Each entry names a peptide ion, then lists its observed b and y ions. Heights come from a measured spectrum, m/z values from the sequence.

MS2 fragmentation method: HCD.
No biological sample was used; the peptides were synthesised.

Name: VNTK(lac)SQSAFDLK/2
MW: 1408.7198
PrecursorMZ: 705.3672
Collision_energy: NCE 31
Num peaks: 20
147.1128 84 y1+
214.1186 69 b2+
260.1969 56 y2+
315.1663 24 b3+
375.2238 33 y3+
409.2061 5 b7++
448.2296 3 y8++
515.2824 5 b4+
518.2589 1 b9++
522.2922 27 y4+
548.2877 4 y9++
593.3293 24 y5+
598.8115 1 y10++
632.3144 9 b11++
680.3614 54 y6+
808.4199 18 y7+
895.4520 100 y8+
1095.5681 36 y9+
1196.6157 27 y10+
1310.6587 5 y11+

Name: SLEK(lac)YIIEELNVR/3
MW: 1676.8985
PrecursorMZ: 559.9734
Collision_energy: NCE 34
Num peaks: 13
175.1190 30 y1+
201.1234 13 b2+
274.1874 9 y2+
330.1660 30 b3+
388.2303 27 y3+
501.3144 39 y4+
530.2820 26 b4+
630.3569 59 y5+
693.3454 27 b5+
759.3995 100 y6+
806.4294 9 b6+
872.4836 41 y7+
985.5677 5 y8+

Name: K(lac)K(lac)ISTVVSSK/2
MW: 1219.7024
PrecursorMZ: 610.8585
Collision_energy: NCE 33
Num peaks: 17
147.1128 21 y1+
234.1448 17 y2+
321.1768 50 y3+
401.2395 64 b2+
420.2453 26 y4+
510.8004 1 y9++
514.3235 21 b3+
519.3137 9 y5+
601.3555 6 b4+
620.3614 11 y6+
702.4033 4 b5+
707.3934 61 y7+
801.4716 5 b6+
820.4775 100 y8+
900.5400 1 b7+
1020.5936 25 y9+
1074.6041 3 b9+